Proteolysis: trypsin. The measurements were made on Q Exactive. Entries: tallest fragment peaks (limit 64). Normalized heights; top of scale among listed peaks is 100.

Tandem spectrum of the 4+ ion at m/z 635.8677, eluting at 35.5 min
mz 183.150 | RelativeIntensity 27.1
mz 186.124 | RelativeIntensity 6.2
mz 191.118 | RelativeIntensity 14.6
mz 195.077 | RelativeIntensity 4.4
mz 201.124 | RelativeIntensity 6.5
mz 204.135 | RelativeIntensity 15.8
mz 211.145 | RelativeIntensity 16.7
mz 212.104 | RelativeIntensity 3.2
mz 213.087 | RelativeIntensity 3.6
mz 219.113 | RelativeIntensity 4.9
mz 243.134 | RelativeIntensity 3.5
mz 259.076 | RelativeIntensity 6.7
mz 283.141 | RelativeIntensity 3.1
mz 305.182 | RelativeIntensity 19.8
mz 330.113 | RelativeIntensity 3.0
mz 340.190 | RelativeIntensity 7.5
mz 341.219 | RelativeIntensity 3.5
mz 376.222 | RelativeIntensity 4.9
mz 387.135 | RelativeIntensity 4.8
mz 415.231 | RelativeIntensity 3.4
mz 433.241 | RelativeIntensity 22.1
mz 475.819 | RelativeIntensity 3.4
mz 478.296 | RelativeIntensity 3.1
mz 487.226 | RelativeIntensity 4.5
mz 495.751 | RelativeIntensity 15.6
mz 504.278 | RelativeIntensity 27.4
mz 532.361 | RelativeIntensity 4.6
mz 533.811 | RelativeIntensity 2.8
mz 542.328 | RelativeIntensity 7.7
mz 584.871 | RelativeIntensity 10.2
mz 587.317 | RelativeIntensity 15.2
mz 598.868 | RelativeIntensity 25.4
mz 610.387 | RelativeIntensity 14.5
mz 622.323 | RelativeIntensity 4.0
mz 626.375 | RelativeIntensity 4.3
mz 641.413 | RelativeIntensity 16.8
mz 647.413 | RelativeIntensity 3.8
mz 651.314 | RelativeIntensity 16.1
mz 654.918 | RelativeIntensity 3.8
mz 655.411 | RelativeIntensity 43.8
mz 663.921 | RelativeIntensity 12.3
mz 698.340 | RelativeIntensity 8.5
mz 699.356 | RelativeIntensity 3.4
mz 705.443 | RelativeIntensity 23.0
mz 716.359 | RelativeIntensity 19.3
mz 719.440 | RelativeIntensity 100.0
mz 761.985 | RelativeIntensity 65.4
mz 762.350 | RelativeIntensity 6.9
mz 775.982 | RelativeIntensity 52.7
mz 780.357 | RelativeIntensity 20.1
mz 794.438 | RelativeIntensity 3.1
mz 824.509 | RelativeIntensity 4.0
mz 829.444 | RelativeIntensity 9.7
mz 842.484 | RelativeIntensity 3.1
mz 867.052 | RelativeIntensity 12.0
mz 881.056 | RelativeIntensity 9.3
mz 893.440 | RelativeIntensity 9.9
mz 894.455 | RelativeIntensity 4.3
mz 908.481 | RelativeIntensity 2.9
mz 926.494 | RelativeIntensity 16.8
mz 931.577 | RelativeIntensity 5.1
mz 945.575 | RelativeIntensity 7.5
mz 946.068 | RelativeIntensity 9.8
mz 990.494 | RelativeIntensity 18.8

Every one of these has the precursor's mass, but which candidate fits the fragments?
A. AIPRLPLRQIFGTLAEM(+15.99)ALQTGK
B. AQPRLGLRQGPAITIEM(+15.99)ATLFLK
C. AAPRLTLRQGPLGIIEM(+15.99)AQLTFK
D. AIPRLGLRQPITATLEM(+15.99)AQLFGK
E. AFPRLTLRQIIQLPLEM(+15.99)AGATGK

Choose E, AFPRLTLRQIIQLPLEM(+15.99)AGATGK. Looking at matched b and y ions, we get 5 for A, 1 for B, 0 for C, 1 for D and 20 for E.

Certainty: 99%
Assigned peaks:
ion	m/z
internal LP-CO	183.150
y2-H2O	186.124
a2	191.118
y2	204.135
internal LP	211.145
b2	219.113
internal LE	243.134
y3	305.182
internal PLE	340.190
y4	376.222
y5-H2O	415.231
y5	433.241
b8 2+	478.296
internal PLEM(+15.99)	487.226
y10 2+	495.751
y6	504.278
b9-NH3 2+	533.811
b9 2+	542.328
y7-CH4SO	587.317
b10 2+	598.868
y7	651.314
b11 2+	655.411
y8-CH4SO	716.359
b12 2+	719.440
y8-H2O	762.350
b13 2+	775.982
y8	780.357
b14 2+	824.509
y9-CH4SO	829.444
b15 2+	881.056
y9	893.440
y10-CH4SO	926.494
b16 2+	945.575
b16 2+ iso1	946.068
y10	990.494